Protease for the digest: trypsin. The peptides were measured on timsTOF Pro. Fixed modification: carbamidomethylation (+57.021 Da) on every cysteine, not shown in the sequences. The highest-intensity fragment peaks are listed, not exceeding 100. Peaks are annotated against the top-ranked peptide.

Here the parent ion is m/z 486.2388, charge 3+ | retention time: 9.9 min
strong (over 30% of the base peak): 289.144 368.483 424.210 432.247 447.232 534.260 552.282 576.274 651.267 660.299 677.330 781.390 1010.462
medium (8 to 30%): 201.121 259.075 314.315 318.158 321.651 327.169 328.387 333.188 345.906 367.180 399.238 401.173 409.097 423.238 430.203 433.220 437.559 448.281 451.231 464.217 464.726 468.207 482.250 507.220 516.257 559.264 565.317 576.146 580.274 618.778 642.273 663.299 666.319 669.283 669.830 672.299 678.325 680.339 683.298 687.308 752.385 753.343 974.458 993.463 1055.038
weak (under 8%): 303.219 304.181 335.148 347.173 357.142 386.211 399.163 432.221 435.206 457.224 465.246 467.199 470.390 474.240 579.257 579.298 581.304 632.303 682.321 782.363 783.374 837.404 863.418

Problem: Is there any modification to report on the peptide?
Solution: No modification to report.

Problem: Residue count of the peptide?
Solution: Residue count: 13.

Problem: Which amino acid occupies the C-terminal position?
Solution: R, arginine.

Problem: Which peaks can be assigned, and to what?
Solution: y3 +SAR 333.188, y4 +N 447.232, y5 +E 576.274, b4 465.246, b5 +S 552.282, y4-NH3 430.203, y6-NH3 660.299, y9-H2O 974.458, b8-H2O^2+ 432.221, a2 201.121, int VHVS 423.238

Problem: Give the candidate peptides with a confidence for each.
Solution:
* EVHVSEVTENSAR: 0.99